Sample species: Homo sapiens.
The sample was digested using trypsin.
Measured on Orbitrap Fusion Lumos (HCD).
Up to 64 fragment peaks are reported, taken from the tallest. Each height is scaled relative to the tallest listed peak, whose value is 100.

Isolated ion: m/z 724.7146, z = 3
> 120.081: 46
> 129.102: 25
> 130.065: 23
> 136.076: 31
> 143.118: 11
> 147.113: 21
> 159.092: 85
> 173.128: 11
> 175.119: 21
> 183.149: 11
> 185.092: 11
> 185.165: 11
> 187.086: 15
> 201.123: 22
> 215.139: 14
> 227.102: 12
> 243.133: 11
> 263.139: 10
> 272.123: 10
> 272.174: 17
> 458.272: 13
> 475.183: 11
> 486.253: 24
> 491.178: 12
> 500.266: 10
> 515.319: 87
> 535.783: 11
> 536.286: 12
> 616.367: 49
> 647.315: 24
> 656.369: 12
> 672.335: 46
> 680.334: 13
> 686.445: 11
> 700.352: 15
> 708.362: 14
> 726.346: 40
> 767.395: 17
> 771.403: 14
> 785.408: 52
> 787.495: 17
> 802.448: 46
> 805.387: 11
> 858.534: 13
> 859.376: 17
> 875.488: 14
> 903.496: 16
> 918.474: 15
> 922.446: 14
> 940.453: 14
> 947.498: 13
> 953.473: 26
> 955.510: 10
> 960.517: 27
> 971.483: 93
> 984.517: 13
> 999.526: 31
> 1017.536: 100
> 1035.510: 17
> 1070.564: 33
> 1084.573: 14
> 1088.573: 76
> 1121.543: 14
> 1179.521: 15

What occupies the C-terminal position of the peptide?
K (lysine).

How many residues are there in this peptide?
It has 20 residues.

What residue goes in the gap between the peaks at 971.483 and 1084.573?
Between the peaks lies a gap of 113.090, matching leucine or isoleucine (L/I), for which the residue mass is 113.084.

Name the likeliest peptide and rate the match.
EAVKN(+0.98)LEWIAGGTWTPSALK
Posterior probability: 90%
Competing matches: n/a

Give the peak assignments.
{"y1-H2O": 129.102, "y1": 147.113, "immonium W": 159.092, "internal PS": 185.092, "y4-NH3²⁺": 201.123, "internal LE-CO": 215.139, "internal LE": 243.133, "b5-H2O²⁺": 263.139, "b8²⁺": 486.253, "y10-H2O²⁺": 500.266, "y5": 515.319, "y11-H2O²⁺": 535.783, "y11-NH3²⁺": 536.286, "y6": 616.367, "b6": 656.369, "b7-H2O": 767.395, "b7": 785.408, "y7": 802.448, "y8": 903.496, "b8-H2O": 953.473, "y9": 960.517, "b8": 971.483, "y10-H2O": 999.526, "y10": 1017.536, "y11-H2O": 1070.564, "b9": 1084.573, "y11": 1088.573}